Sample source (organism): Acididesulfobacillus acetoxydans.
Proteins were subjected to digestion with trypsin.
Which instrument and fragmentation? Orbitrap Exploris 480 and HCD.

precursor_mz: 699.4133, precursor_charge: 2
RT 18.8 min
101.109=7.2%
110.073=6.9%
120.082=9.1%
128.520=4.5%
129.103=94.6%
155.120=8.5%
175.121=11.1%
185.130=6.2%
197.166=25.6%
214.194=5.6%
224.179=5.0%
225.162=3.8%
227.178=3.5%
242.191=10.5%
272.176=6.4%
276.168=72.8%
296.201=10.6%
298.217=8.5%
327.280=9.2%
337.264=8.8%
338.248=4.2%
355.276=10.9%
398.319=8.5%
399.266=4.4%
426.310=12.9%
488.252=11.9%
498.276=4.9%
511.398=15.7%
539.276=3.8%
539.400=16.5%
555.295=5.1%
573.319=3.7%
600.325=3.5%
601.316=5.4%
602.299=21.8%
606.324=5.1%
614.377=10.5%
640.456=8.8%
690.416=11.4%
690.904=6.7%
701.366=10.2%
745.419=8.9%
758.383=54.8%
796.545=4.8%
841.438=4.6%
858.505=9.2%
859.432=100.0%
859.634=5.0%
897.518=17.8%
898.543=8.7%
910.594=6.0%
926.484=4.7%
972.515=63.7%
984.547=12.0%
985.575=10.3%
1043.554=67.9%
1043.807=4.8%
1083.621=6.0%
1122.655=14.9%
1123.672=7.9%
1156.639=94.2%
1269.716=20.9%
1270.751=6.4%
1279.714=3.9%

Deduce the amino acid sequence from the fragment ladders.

Precursor: m/z 699.4133; charge: 2+; neutral mass: 1396.812 Da.

In the y series, reading runs from the C-terminus and begins at water plus a proton (19.018):
y1 175.121: +156.103 = R
y2 276.168: +101.047 = T
y4 488.252: +212.084 = a gap, perhaps D + P
y5 602.299: +114.047 = N
y6 701.366: +99.067 = V
y7 758.383: +57.017 = G
y8 859.432: +101.049 = T
y9 972.515: +113.083 = L/I
y10 1043.554: +71.039 = A
y11 1156.639: +113.085 = L/I
y12 1269.716: +113.077 = L/I
Subtracting the last y ion from MH+: 128.10 = K

Here is the b series, read from the N-terminus and starting from a proton (1.007):
b2 242.191: +241.184 = a gap, perhaps K + L/I
b3 355.276: +113.085 = L/I
b4 426.310: +71.034 = A
b5 539.400: +113.090 = L/I
b(n) 796.545: +257.145 = a gap, perhaps E + K, or R + T
b(n) 910.594: +114.049 = N
b(n) 1122.655: +212.061 = a gap, perhaps D + P
From the final b ion to the whole peptide (MH+ minus water): 257.15 = a gap, perhaps E + K, or R + T

Result: KLLALTGVN<gap 212.061>TR, incomplete where a mass is shown. Mass does not tell L from I, so L stands for either.

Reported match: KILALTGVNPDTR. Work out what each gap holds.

PD accounts for the 212.061 gap (calc. 212.080).
The peptide's calculated mass is 1396.804 Da.

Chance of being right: 0.99
Assigned peaks: 175.121 -> y1 | 276.168 -> y2 | 488.252 -> y4 | 602.299 -> y5 | 701.366 -> y6 | 758.383 -> y7 | 859.432 -> y8 | 972.515 -> y9 | 1043.554 -> y10 | 1156.639 -> y11 | 1269.716 -> y12 | 242.191 -> b2 | 355.276 -> b3 | 426.310 -> b4 | 539.400 -> b5 | 796.545 -> b8 | 910.594 -> b9 | 1122.655 -> b11 | 841.438 -> y8-H2O | 224.179 -> b2-H2O | 225.162 -> b2-NH3 | 337.264 -> b3-H2O | 338.248 -> b3-NH3 | 101.109 -> a1 | 214.194 -> a2 | 327.280 -> a3 | 511.398 -> a5 | 690.416 -> p-H2O++ | 690.904 -> p-NH3++ | 185.130 -> LA internal | 227.178 -> IL internal | 298.217 -> ILA internal